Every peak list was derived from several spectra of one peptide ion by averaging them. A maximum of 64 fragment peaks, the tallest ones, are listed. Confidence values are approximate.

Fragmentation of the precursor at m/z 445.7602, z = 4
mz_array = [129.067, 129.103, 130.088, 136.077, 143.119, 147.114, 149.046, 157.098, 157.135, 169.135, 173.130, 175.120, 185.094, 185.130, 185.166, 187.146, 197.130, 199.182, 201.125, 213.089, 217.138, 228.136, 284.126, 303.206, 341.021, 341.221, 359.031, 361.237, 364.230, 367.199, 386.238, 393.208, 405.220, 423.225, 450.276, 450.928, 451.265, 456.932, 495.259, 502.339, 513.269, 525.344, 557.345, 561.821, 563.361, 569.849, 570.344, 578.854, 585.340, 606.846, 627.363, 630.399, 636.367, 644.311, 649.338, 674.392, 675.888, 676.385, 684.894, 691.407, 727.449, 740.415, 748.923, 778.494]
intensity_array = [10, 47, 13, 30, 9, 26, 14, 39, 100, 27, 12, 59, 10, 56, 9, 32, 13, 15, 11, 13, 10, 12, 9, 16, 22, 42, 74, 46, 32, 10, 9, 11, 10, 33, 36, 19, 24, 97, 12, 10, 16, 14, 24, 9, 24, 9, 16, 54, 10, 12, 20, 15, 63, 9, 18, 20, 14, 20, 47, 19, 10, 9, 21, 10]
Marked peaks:
  175.120 y1 +R
  578.854 y10²⁺
  386.238 y10³⁺
  636.367 y11²⁺ +D
  684.894 y12²⁺ +P
  456.932 y12³⁺
  748.923 y14²⁺ +GA
  185.130 b2 +AL
  341.221 b4 +VG
  569.849 y10-H2O²⁺
  627.363 y11-H2O²⁺
  675.888 y12-H2O²⁺
  676.385 y12-NH3²⁺
  740.415 y14-NH3²⁺
  157.135 a2
  129.067 internal-GA
  129.103 internal-VG-CO
  157.098 internal-VG
  173.130 internal-SL-CO
  185.094 internal-PD-CO
  201.125 internal-SL
  213.089 internal-PD
  228.136 internal-VGA
  284.126 internal-APD
Peptide candidates:
1) ALVGAPDGSLIIRGERR - 99%
PTMs: none
Intensity explained: 50%
Residues whose order the peaks leave open: A1-L2, G8-R16

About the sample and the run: The sample was obtained from Escherichia coli. Precursor fragmentation: HCD.